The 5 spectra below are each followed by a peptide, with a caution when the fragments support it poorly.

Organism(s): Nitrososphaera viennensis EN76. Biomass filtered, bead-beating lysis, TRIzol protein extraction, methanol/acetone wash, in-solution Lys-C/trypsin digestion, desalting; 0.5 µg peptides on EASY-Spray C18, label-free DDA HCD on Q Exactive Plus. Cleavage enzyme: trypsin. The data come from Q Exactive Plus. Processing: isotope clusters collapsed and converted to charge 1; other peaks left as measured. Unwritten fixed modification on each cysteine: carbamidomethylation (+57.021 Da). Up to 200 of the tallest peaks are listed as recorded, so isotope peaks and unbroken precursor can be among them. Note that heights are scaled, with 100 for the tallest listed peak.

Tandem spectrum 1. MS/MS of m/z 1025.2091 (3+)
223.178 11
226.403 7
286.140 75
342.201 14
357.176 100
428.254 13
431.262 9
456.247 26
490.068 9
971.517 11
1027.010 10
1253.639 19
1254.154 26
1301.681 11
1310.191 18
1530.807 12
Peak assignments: 431.262 is y4 | 286.140 is b3 | 357.176 is b4 | 456.247 is b5 | 342.201 is internal IID
Candidate: DGLAVIIDLLYGSDVTKNFTHEQLNLGK
Probability: 60%
Competing matches: nothing close

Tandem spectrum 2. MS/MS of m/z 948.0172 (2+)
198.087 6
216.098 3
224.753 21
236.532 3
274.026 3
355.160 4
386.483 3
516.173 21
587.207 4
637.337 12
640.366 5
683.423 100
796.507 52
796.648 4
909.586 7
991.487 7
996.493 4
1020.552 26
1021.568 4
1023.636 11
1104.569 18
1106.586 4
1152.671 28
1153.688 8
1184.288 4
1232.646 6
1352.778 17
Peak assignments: no ion series assigned
Candidate: unassigned

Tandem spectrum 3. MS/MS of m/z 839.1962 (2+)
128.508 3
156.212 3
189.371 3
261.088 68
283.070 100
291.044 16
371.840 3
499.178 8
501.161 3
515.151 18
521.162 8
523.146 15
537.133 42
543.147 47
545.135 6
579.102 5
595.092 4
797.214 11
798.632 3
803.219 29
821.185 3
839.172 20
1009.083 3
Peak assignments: no ion series assigned
Candidate: not identified

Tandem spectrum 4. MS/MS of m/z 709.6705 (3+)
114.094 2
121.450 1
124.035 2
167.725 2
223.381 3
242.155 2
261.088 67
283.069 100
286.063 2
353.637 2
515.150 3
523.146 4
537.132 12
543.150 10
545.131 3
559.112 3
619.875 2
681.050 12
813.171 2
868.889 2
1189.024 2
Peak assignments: no ion series assigned
Candidate: no confident match

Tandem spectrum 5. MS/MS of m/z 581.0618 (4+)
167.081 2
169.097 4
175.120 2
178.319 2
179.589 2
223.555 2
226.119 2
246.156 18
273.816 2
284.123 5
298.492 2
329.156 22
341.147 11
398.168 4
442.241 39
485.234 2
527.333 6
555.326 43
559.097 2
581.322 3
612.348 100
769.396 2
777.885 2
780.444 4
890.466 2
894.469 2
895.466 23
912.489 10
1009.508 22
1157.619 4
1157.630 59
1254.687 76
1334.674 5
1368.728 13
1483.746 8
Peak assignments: no ion series assigned
Candidate: none found